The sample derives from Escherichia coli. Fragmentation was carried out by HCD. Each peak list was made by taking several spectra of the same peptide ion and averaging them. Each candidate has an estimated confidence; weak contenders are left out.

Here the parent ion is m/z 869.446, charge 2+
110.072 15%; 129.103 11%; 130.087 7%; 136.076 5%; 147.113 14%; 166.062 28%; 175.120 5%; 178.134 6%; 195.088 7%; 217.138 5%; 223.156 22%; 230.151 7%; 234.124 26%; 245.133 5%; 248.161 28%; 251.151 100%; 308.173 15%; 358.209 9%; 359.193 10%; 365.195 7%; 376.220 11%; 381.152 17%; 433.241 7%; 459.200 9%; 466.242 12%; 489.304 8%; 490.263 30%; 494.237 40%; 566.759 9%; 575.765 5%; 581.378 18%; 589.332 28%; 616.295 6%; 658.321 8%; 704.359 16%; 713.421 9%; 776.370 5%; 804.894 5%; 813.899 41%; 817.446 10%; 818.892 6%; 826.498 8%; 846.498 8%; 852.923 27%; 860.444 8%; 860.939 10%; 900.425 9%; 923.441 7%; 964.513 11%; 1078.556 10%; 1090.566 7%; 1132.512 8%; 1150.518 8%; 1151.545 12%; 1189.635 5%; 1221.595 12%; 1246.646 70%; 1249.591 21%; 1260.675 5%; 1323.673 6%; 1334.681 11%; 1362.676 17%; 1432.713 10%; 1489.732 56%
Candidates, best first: {"RMPGELSEYSVIQTK": "90%"}
Molecular formula: C75H124N20O25S | Calculated mass: 1736.8767 Da | Explained intensity: 24% | Order not fixed by the main ion series: R1-E8, Y9-S10
Fragment assignments: y1 at 147.113, y2 at 248.161, y3 at 376.220, y4 at 489.304, b8 at 900.425, b10 at 1150.518, b10^2 at 575.765, b11 at 1249.591, b12 at 1362.676, y1-H2O at 129.103, y1-NH3 at 130.087, y2-H2O at 230.151, y3-H2O at 358.209, y3-NH3 at 359.193, b10-H2O at 1132.512, b10-H2O^2 at 566.759, b11-H2O^2 at 616.295, a11 at 1221.595, a12 at 1334.681, precursor-H2O^2 at 860.444, precursor-NH3^2 at 860.939, immonium Y at 136.076